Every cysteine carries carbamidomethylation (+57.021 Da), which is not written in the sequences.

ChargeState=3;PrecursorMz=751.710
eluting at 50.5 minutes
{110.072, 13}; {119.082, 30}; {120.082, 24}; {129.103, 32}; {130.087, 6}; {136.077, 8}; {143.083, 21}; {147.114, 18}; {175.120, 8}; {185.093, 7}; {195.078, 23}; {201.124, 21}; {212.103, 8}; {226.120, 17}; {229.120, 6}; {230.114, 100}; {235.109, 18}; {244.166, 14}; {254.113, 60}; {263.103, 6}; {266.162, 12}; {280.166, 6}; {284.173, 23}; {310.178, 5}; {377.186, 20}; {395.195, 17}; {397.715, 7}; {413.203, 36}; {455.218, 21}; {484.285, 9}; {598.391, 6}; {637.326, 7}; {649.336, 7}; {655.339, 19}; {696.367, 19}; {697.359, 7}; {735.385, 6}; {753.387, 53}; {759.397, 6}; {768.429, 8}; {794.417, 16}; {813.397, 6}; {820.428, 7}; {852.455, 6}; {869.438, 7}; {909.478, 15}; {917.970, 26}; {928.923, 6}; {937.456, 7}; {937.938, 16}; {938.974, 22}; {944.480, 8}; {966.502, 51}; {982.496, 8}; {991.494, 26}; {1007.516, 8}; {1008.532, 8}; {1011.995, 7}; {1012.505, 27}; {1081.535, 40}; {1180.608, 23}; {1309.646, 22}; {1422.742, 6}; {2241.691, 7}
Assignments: 147.11 [y1] | 284.17 [y2] | 484.29 [y4] | 696.37 [y6] | 753.39 [y7] | 852.46 [y8] | 909.48 [y9] | 966.50 [y10] | 1081.54 [y11] | 1180.61 [y12] | 1309.65 [y13] | 1422.74 [y14] | 869.44 [y17(2+)] | 917.97 [y18(2+)] | 991.49 [y19(2+)] | 944.48 [b8] | 129.10 [y1-18] | 130.09 [y1-17] | 266.16 [y2-18] | 735.39 [y7-18] | 982.50 [y19-18(2+)] | 254.11 [b2-18] | 185.09 [int. PS] | 201.12 [int. SL] | 229.12 [int. LD] | 413.20 [int. PSLD] | 110.07 [immonium H] | 120.08 [immonium F]
Rank 1: (+42.01)-TQFPSLDIEVDGGVGPDTVHK - 0.99
Bond coverage: 15 of 20 | From protein: Ribulose-phosphate 3-epimerase (RPE, Q96AT9) | Position in protein: 165-185 | Neutral mass: 2252.108 Da | Residues whose order the peaks leave open: T1-Q2, S5-D7, P16-D17, T18-V19

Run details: Organism: Homo sapiens. Protease used: trypsin. Fragmentation was carried out by HCD.